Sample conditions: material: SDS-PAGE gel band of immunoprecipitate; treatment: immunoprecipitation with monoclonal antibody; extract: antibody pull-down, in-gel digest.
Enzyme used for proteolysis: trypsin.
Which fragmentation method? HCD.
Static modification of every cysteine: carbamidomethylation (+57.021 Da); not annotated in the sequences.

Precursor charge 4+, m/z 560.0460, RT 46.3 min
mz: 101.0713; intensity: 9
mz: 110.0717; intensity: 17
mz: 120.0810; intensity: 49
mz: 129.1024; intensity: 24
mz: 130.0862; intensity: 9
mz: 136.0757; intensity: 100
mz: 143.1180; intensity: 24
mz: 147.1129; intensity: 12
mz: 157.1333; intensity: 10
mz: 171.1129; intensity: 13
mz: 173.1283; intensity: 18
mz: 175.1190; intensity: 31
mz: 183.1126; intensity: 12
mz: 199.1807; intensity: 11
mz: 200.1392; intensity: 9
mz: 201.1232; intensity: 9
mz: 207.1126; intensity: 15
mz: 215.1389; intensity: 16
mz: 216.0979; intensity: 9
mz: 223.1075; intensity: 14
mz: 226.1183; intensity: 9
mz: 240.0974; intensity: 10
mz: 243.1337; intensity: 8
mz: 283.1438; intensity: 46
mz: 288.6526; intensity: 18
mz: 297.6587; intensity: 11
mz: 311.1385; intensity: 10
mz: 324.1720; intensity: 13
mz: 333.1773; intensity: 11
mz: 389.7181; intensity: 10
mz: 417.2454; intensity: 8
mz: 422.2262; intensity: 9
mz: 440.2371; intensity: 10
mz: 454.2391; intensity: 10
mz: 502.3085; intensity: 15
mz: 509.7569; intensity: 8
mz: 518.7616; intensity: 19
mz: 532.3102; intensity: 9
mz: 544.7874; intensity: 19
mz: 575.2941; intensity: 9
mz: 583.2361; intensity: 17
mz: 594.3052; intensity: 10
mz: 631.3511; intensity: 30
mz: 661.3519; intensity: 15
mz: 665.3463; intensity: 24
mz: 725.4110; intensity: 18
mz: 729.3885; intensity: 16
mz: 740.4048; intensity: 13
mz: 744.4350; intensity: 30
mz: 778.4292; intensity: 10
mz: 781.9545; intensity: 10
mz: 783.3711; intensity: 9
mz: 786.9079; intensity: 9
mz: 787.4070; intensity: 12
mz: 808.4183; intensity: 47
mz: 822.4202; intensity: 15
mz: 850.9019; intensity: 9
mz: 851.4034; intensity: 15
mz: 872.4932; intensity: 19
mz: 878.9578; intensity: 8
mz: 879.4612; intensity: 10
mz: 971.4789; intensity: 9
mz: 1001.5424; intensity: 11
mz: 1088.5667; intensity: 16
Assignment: QRHATALEELSEQLEQAKR (secure, 99%)
Modifications: none
Chemical formula: C93H157N31O33
Bond coverage: 13 of 18
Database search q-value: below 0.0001
Source protein: Myosin-10 (MYH10, P35580)
Stretches of unproven order: Q1-H3, A4-T5, Q16-K18
Interpreted peaks:
y1+ 175.1190
y4+ 502.3085
y5+ 631.3511
y6+ 744.4350
y7+ 872.4932
y8+ 1001.5424
y9+ 1088.5667
y9++ 544.7874
y13++ 786.9079
b3+ 422.2262
b5+ 594.3052
b5++ 297.6587
b6+ 665.3463
b6++ 333.1773
b7+ 778.4292
b7++ 389.7181
b8++ 454.2391
b9++ 518.7616
b5-H2O++ 288.6526
b6-H2O++ 324.1720
b9-H2O++ 509.7569
a1+ 101.0713
imm. H 110.0717
y13++ isotope 787.4070